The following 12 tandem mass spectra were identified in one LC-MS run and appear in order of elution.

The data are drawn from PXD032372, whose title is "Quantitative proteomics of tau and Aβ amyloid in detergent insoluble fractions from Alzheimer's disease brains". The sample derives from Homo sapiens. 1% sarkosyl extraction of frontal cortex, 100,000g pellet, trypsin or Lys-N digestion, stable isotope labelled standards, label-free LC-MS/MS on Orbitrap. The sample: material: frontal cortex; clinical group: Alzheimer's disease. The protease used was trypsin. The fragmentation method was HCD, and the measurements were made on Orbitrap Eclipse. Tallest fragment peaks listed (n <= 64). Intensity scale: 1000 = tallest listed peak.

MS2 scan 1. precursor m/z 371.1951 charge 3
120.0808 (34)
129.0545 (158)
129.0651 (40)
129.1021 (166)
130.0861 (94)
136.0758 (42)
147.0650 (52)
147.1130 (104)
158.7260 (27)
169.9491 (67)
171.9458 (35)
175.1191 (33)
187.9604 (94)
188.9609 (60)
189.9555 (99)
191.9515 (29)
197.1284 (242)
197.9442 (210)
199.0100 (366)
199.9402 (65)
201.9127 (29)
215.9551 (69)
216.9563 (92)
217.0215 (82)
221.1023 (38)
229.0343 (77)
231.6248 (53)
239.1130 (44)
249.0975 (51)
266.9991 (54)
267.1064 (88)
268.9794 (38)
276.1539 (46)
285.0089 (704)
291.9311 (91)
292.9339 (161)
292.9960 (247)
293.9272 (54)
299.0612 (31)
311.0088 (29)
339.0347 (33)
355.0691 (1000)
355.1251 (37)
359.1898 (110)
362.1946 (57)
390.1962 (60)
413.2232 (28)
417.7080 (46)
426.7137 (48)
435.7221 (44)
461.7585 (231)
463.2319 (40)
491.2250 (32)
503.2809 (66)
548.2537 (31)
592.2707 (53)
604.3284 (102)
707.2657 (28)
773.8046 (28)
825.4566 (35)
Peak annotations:
147.1130	y(1)+
276.1539	y(2)+
390.1962	y(3)+
503.2809	y(4)+
604.3284	y(5)+
435.7221	y(7)++
129.1021	y(1)-H2O+
130.0861	y(1)-NH3+
362.1946	y(6)-H2O++
426.7137	y(7)-H2O++
491.2250	b(4)-NH3+
592.2707	b(5)-NH3+
Best hit: QIEHTLNEK [high]
PTMs: none | Formula: C47H78N14O17 | Precursor error: -3.1 ppm | Explained intensity: 14%

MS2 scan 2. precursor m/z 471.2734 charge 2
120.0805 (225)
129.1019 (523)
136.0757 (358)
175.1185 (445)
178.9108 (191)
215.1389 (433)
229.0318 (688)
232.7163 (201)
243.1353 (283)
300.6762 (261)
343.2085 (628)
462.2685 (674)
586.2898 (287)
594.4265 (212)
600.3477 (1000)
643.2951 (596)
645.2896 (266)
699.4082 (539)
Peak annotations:
175.1185	y(1)+
343.2085	y(3)+
600.3477	y(5)+
300.6762	y(5)++
699.4082	y(6)+
243.1353	b(2)+
215.1389	a(2)+
462.2685	precursor-H2O++
Best hit: ELVKEPAR [very high]
PTMs: none | Formula: C41H72N12O13 | Precursor error: -2.1 ppm | Explained intensity: 55%

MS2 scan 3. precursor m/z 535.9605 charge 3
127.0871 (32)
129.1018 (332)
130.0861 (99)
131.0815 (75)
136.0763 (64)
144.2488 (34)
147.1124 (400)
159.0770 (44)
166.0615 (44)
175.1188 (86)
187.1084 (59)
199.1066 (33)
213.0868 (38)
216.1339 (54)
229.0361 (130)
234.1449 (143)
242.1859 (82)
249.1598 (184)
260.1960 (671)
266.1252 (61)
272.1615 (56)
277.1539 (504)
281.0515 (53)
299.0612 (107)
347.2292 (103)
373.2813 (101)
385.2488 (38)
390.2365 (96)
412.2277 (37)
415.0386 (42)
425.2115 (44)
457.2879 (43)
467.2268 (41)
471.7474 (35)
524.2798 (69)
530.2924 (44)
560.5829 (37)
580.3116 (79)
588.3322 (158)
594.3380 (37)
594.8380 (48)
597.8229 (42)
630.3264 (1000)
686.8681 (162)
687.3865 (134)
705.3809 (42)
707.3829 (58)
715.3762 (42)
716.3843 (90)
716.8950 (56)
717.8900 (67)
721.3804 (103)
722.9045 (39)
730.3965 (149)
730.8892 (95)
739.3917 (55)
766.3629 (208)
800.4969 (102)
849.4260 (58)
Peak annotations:
147.1124	y(1)+
234.1449	y(2)+
347.2292	y(3)+
597.8229	y(11)++
412.2277	b(4)+
524.2798	b(10)++
630.3264	b(12)++
686.8681	b(13)++
730.3965	b(14)++
129.1018	y(1)-H2O+
130.0861	y(1)-NH3+
216.1339	y(2)-H2O+
717.8900	y(13)-NH3++
588.3322	b(6)-H2O+
721.3804	b(14)-H2O++
127.0871	a(2)+
530.2924	precursor-NH3+++
Best hit: GPTRPPRPSTPDLSK [high]
PTMs: none | Formula: C69H116N22O22 | Precursor error: -2.4 ppm | Explained intensity: 43%

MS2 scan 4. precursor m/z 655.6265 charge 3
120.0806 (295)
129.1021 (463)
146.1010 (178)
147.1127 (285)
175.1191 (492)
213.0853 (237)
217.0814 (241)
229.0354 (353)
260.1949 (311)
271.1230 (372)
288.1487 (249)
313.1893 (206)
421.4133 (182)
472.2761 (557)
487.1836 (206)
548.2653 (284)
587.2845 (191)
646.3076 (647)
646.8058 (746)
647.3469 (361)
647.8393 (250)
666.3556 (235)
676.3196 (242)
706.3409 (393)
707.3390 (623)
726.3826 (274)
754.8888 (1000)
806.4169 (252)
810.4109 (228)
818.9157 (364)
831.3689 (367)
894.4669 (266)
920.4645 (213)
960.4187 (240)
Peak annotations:
147.1127	y(1)+
260.1949	y(2)+
472.2761	y(4)+
831.3689	y(7)+
960.4187	y(8)+
288.1487	b(2)+
548.2653	b(4)+
676.3196	b(5)+
129.1021	y(1)-H2O+
271.1230	b(2)-NH3+
Best hit: MRPYQSNQEDEDPDIK [very high]
PTMs: none | Formula: C81H125N23O32S | Precursor error: -0.3 ppm | Explained intensity: 29%

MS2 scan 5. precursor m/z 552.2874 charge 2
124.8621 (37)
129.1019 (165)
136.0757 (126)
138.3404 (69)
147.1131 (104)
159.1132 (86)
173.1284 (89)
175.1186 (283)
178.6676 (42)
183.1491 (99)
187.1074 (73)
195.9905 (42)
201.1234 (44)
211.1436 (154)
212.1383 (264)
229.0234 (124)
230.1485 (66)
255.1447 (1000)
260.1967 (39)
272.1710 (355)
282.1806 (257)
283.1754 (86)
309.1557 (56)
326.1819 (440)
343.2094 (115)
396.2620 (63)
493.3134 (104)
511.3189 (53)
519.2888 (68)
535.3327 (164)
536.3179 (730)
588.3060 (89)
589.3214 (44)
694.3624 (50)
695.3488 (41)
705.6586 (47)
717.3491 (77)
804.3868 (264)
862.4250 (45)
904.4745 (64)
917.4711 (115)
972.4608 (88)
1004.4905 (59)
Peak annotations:
175.1186	y(1)+
588.3060	y(5)+
717.3491	y(6)+
804.3868	y(7)+
917.4711	y(8)+
1004.4905	y(9)+
187.1074	b(2)+
282.1806	b(3)-H2O+
159.1132	a(2)+
Best hit: VSLSEANVER [very high]
PTMs: none | Formula: C45H78N14O18 | Precursor error: -1.5 ppm | Explained intensity: 20%

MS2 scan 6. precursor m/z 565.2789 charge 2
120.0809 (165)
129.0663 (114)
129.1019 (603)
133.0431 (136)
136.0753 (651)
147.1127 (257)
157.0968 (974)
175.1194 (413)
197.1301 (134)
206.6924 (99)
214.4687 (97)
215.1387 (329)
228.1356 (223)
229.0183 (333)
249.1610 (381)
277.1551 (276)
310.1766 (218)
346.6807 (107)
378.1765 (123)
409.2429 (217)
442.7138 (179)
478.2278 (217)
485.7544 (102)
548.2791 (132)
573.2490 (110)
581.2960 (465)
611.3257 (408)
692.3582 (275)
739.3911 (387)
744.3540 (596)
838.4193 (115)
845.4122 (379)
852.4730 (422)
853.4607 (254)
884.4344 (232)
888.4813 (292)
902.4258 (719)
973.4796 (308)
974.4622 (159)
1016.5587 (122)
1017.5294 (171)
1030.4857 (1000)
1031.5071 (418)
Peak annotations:
147.1127	y(1)+
310.1766	y(2)+
409.2429	y(3)+
581.2960	y(5)+
744.3540	y(6)+
845.4122	y(7)+
902.4258	y(8)+
973.4796	y(9)+
1030.4857	y(10)+
157.0968	b(2)+
228.1356	b(3)+
442.7138	y(8)-H2O++
478.2278	y(9)-H2O++
129.1019	a(2)+
129.0663	int GA
136.0753	imm(Y)
Best hit: VGAGTYGDVYK [very high]
PTMs: none | Formula: C51H76N12O17 | Precursor error: -1.7 ppm | Explained intensity: 53%

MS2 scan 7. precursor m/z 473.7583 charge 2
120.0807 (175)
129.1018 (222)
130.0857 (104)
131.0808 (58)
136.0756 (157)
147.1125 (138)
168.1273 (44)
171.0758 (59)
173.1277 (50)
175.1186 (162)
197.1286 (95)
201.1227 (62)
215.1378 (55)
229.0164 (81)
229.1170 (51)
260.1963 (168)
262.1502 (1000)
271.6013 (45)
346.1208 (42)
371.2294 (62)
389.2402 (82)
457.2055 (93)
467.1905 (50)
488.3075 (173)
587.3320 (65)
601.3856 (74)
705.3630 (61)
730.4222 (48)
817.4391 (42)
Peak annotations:
147.1125	y(1)+
260.1963	y(2)+
389.2402	y(3)+
488.3075	y(4)+
601.3856	y(5)+
730.4222	y(6)+
346.1208	b(3)+
129.1018	y(1)-H2O+
130.0857	y(1)-NH3+
371.2294	y(3)-H2O+
Best hit: ESEIVELK [very high]
PTMs: none | Formula: C41H71N9O16 | Precursor error: +0.2 ppm | Explained intensity: 32%

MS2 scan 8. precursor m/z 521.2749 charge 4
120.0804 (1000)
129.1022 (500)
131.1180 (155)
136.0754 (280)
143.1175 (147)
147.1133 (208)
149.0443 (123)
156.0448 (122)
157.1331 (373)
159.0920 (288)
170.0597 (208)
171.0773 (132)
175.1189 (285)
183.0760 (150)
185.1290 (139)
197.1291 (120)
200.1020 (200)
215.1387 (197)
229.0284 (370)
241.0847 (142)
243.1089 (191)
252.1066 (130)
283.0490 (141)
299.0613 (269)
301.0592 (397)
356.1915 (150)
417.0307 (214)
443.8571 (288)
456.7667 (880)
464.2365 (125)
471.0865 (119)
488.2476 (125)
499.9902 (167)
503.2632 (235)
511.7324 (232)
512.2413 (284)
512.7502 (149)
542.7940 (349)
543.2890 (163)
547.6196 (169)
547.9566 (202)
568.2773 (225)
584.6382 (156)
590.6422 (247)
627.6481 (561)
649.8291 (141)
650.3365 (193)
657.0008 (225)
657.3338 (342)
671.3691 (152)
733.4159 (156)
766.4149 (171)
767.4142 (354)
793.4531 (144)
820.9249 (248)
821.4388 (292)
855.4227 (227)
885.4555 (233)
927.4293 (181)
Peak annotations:
175.1189	y(1)+
456.7667	y(7)++
542.7940	y(9)++
671.3691	y(11)++
820.9249	y(14)++
547.6196	y(14)+++
885.4555	y(15)++
590.6422	y(15)+++
657.0008	y(17)+++
185.1290	b(2)+
157.1331	a(2)+
547.9566	y(14)+++ iso1
657.3338	y(17)+++ iso1
Best hit: IAQEGLEEKGDPEELLRR [high]
PTMs: none | Formula: C88H148N26O32 | Precursor error: -2.3 ppm | Explained intensity: 27%

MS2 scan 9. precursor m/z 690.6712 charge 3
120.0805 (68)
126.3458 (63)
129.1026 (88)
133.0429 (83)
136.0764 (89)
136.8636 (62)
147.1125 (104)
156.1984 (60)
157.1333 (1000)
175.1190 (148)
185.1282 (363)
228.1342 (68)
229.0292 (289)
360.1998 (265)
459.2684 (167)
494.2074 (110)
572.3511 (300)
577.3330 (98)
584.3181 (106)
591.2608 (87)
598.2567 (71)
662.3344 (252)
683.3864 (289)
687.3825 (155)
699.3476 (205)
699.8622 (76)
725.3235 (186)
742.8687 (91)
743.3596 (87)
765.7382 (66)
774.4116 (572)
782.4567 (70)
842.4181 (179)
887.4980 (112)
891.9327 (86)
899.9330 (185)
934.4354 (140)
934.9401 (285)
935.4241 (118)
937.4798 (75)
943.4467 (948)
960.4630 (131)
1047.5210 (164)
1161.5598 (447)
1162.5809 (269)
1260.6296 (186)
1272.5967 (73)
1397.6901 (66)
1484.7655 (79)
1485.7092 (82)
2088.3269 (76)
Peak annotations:
175.1190	y(1)+
360.1998	y(3)+
459.2684	y(4)+
572.3511	y(5)+
687.3825	y(6)+
774.4116	y(7)+
887.4980	y(8)+
1047.5210	y(9)+
1161.5598	y(10)+
1260.6296	y(11)+
1397.6901	y(12)+
699.3476	y(12)++
742.8687	y(13)++
842.4181	y(15)++
899.9330	y(16)++
943.4467	y(17)++
185.1282	b(2)+
934.4354	y(17)-H2O++
934.9401	y(17)-NH3++
157.1333	a(2)+
133.0429	imm(C(cam))
Best hit: ALSDAQSHVNC(cam)LSDLVGQR [very high]
PTMs: carbamidomethylation on C11 | Formula: C84H140N28O31S | Precursor error: -2.0 ppm | Explained intensity: 64%

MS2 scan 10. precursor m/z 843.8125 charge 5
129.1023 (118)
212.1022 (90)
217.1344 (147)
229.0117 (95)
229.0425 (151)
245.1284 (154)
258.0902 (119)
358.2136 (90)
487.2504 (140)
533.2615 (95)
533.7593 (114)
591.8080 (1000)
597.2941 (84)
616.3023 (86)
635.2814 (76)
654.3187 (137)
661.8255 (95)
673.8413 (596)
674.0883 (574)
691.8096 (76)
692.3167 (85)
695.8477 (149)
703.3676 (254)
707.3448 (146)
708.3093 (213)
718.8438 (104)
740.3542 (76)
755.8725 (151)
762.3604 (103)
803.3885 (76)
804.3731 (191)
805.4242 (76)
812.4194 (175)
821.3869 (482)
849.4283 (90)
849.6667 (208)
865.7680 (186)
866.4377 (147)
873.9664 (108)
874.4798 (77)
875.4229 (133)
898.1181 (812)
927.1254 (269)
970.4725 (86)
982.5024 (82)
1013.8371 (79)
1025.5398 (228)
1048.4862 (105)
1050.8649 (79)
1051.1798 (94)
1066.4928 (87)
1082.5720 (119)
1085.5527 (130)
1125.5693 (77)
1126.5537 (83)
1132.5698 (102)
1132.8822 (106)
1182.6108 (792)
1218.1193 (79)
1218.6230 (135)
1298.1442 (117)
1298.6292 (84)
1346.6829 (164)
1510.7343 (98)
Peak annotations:
703.3676	y(7)+
875.4229	y(9)+
1085.5527	y(11)+
1182.6108	y(12)+
591.8080	y(12)++
873.9664	y(17)++
1025.5398	y(20)++
1218.1193	y(24)++
812.4194	y(24)+++
1298.1442	y(25)++
865.7680	y(25)+++
1346.6829	y(26)++
898.1181	y(26)+++
927.1254	y(27)+++
1050.8649	y(30)+++
212.1022	b(2)+
708.3093	b(7)+
821.3869	b(8)+
533.2615	b(10)++
654.3187	b(12)++
718.8438	b(13)++
762.3604	b(14)++
245.1284	y(2)-NH3+
358.2136	y(3)-NH3+
1510.7343	y(29)-NH3++
803.3885	b(8)-H2O+
804.3731	b(8)-NH3+
1048.4862	b(10)-NH3+
258.0902	int PC(cam)
533.7593	b(10)++ iso1
1218.6230	y(24)++ iso1
Best hit: NPGSTNHIPFLEESPC(cam)GSQISSEHSVIKPPLGDSPGSLSR [high]
PTMs: carbamidomethylation on C16 | Formula: C180H284N52O63S | Precursor error: -1.8 ppm | Explained intensity: 61%

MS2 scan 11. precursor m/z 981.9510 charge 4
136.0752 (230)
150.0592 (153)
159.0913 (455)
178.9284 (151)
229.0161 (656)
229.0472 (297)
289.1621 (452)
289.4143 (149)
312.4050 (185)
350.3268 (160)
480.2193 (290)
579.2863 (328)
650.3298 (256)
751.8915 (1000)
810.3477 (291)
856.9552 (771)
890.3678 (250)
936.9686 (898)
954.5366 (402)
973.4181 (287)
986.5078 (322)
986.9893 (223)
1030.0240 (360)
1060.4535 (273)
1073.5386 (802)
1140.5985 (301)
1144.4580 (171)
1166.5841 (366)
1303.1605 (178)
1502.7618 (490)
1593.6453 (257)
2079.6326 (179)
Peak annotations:
289.1621	y(2)+
954.5366	y(9)+
1140.5985	y(11)+
1502.7618	y(15)+
751.8915	y(15)++
856.9552	y(17)++
936.9686	y(18)++
986.5078	y(19)++
1030.0240	y(20)++
1073.5386	y(21)++
1166.5841	y(22)++
480.2193	b(4)+
579.2863	b(5)+
650.3298	b(6)+
810.3477	b(7)+
973.4181	b(8)+
1060.4535	b(9)+
1593.6453	b(14)+
890.3678	b(15)++
136.0752	imm(Y)
159.0913	imm(W)
Best hit: DVHQVAC(cam)YSC(cam)TSGQWSSVC(cam)PLPAGHGEPGIAVLDNR [high]
PTMs: carbamidomethylation on C7, carbamidomethylation on C10 and carbamidomethylation on C19 | Formula: C166H254N50O55S3 | Precursor error: -0.7 ppm | Explained intensity: 78%

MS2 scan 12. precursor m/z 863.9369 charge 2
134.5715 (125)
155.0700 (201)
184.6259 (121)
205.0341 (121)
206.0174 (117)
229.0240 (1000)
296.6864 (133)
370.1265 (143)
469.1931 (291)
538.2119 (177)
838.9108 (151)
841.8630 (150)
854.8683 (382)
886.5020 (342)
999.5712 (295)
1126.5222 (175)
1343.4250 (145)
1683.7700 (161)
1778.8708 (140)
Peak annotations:
886.5020	y(8)+
999.5712	y(9)+
370.1265	b(3)+
469.1931	b(4)+
Best hit: (pyro)-QEEVC(cam)VIDALLADIR [high]
PTMs: cyclisation to pyroglutamate on the N-terminus and carbamidomethylation on C5 | Formula: C74H123N19O26S | Precursor error: -0.9 ppm | Explained intensity: 25%